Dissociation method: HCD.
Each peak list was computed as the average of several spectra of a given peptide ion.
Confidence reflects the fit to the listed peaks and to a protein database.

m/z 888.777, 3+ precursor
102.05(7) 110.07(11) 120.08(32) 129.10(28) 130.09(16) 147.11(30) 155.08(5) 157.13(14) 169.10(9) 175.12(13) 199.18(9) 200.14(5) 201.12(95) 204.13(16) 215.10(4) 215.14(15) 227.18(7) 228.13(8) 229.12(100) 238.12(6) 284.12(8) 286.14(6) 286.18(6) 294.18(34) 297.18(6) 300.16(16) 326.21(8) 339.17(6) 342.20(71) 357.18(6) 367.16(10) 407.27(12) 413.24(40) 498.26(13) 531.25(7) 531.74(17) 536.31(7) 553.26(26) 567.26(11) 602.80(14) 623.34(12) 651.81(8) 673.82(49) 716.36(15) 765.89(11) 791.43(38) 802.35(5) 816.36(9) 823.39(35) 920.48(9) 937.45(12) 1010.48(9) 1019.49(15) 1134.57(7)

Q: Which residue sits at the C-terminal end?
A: Lysine, written K.

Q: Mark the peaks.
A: 102.05 imm(E), 120.08 imm(F), 129.10 y1-H2O+, 130.09 y1-NH3+, 147.11 y1+, 155.08 internal PG, 169.10 internal PA, 199.18 internal LL-CO, 200.14 internal NI-CO, 201.12 a2+, 204.13 y3++, 215.10 internal DV, 215.14 internal IT, 227.18 internal LL, 228.13 internal NI, 229.12 b2+, 286.14 internal ADV, 286.18 internal AIT, 294.18 y2+, 300.16 internal IAD, 342.20 b3+, 407.27 y3+, 413.24 b4+, 498.26 internal PASEL, 536.31 y4+, 623.34 y5+, 791.43 y7+, 920.48 y8+, 1010.48 y19-H2O++, 1019.49 y19++, 1134.57 y10+

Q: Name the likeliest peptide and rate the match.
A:
1) DLLAITPGENAVNIADVEPASELFK + a potassium ion in place of a proton (+37.956 Da) (site open) - 0.99